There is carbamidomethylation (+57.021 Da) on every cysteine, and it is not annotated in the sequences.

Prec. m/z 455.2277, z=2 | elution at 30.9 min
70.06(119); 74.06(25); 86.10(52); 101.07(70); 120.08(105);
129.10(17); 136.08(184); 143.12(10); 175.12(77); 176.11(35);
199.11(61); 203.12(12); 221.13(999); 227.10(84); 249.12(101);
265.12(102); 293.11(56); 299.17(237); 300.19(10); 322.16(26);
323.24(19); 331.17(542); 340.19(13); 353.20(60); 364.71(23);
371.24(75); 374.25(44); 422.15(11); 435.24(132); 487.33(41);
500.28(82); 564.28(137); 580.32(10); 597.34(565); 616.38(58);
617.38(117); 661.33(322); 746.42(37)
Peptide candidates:
1. TFPEIM[+15.9949]R (very strong, 99%)
Mods: oxidation on M6
Calculated monoisotopic mass: 908.4426 Da
Precursor mass error: -1.9 ppm
Backbone bonds with an ion: 4 of 6
Neutral mass: 908.441 Da
Stretches of unproven order: T1-F2, I5-M6
Matched peaks: y1 +R (175.12), y3 +IM[+15.9949] (435.24), y4 +E (564.28), y5 +P (661.33), y5++ (331.17), b2 +TF (249.12), y3-CH4SO (371.24), y4-CH4SO (500.28), y5-CH4SO (597.34), y5-CH4SO++ (299.17), a1 (74.06), a2 (221.13), PE-CO internal (199.11), PE internal (227.10), PEI internal (340.19), imm(P) (70.06), imm(L/I) (86.10), imm(F) (120.08)

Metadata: This one is from Sordaria macrospora. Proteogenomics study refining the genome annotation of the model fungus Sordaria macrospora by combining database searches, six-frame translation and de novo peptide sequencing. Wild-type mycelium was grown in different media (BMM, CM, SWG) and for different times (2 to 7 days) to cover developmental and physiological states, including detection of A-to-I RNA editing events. The sample: strain: R19027 (wild type); genotype: wild type; genome: PRJNA391581; material: mycelium; time: 7 days; medium: BMM liquid medium; method: trypsin digestion, pH 8. Digest: trypsin.